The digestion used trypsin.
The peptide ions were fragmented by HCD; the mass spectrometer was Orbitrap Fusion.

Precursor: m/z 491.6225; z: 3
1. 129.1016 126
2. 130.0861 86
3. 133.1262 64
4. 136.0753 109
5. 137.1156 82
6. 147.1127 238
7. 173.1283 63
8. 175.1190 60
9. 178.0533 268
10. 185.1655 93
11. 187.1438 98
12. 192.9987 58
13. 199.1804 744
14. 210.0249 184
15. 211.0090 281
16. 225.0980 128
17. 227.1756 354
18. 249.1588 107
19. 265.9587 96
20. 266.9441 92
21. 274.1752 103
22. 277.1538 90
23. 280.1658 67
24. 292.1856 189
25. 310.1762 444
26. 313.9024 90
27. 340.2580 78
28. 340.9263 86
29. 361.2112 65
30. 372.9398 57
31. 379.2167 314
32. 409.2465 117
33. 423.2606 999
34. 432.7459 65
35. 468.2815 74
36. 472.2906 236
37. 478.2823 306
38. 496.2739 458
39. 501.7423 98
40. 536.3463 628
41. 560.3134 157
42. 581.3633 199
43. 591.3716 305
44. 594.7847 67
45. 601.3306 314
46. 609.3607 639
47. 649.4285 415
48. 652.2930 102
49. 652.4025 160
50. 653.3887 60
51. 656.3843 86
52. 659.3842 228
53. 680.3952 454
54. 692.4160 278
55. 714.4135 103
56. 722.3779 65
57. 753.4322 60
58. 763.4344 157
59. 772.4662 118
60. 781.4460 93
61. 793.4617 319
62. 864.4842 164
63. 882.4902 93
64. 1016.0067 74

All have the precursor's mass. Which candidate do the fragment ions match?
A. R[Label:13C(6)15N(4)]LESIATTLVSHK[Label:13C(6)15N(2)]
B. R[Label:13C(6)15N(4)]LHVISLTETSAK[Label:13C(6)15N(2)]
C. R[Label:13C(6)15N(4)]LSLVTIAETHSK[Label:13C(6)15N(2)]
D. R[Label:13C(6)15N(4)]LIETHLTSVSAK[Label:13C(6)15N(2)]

A.

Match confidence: 99%
Identified fragments: 609.3607 [b5], 496.2739 [b4], 680.3952 [b6], 793.4617 [y7], 379.2167 [y3], 478.2823 [y4], 591.3716 [y5], 692.4160 [y6], 581.3633 [a5], 292.1856 [y2], 864.4842 [b8-H2O], 652.4025 [a6], 763.4344 [b7-H2O], 409.2465 [b3], 274.1752 [y2-H2O], 781.4460 [b7], 882.4902 [b8], 137.1156 [y1-H2O], 468.2815 [a4], 432.7459 [b8-H2O 2+], 361.2112 [y3-H2O]